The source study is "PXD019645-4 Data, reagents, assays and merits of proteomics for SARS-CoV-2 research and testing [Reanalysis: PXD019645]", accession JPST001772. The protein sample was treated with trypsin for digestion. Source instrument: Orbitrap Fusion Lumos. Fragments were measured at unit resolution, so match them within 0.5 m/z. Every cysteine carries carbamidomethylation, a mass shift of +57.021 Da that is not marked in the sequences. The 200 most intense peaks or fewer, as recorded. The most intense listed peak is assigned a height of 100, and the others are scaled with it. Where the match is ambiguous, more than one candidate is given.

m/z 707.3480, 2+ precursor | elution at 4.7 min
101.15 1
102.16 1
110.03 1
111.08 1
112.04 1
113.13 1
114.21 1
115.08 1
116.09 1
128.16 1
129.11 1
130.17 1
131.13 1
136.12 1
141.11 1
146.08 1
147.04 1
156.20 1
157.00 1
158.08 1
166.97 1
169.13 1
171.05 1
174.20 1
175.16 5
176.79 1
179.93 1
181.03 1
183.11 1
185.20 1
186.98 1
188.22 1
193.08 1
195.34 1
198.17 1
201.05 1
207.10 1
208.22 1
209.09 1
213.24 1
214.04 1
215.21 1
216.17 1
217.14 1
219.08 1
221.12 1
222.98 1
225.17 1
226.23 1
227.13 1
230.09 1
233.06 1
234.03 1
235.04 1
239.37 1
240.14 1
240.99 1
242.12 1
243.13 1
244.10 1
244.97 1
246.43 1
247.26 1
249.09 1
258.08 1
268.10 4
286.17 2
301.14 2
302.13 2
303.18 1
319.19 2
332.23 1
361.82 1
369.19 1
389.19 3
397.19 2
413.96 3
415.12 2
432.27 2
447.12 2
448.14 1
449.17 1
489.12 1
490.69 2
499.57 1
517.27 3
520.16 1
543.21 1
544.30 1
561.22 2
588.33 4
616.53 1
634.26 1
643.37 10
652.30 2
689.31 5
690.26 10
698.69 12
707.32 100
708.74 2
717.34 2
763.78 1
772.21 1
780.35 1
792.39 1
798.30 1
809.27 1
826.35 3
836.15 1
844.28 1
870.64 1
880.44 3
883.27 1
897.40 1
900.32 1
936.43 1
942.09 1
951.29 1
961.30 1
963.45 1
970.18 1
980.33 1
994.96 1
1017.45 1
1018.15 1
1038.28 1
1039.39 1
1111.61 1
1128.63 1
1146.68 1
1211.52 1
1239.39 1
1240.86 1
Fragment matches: y1 at 175.16, y2 at 303.18, y4 at 517.27, y5 at 588.33, y6 at 717.34, y7 at 880.44, y8 at 1017.45, y10^2 at 652.30, b2 at 268.10, b3 at 397.19, b6 at 826.35, b7 at 897.40, y1-NH3 at 158.08, y2-NH3 at 286.17, b6-NH3 at 809.27, b8-H2O at 980.33, a2 at 240.14, a3 at 369.19, a6 at 798.30, p-H2O^2 at 698.69, imm H at 110.03, imm Y at 136.12
Interpretation: [Gln->pyro-Glu]-QREHYEATIQR 99%
Calculated mass: 1412.6797 Da
Mass error: +1.3 ppm
Explained intensity: 21%
Bonds covered: 9 of 10